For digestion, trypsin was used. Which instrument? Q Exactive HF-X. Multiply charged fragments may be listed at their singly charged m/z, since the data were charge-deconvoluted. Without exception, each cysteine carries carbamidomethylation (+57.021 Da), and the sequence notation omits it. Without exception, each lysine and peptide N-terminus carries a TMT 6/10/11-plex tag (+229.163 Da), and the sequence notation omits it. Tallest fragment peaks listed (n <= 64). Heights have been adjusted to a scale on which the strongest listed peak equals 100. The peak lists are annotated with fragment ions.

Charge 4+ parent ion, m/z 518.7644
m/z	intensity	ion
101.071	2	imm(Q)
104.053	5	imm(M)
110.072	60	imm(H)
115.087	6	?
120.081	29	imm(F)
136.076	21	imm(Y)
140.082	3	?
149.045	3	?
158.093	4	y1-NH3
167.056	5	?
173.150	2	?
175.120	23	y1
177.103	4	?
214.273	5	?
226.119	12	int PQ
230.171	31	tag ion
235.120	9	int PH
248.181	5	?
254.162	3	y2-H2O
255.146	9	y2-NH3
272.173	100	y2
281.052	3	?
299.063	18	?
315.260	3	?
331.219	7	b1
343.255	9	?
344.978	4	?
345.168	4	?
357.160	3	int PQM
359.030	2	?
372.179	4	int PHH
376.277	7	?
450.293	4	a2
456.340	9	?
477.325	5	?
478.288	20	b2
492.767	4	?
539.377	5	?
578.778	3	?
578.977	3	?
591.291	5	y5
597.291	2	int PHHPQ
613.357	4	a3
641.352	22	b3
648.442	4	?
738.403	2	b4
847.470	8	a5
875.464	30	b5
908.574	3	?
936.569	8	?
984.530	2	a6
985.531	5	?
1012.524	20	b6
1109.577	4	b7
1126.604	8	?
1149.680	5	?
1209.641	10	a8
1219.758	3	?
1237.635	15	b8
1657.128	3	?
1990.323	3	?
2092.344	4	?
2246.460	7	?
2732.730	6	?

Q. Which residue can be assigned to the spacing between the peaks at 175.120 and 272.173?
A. Peak-to-peak difference 97.053; matches proline (P), residue mass 97.053.

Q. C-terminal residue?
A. Arginine, R.

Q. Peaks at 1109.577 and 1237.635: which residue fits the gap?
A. The step is 128.058; glutamine (Q) has residue mass 128.059 and matches it.

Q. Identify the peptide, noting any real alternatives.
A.
1. TFYPHHPQMLGFDPR | 0.99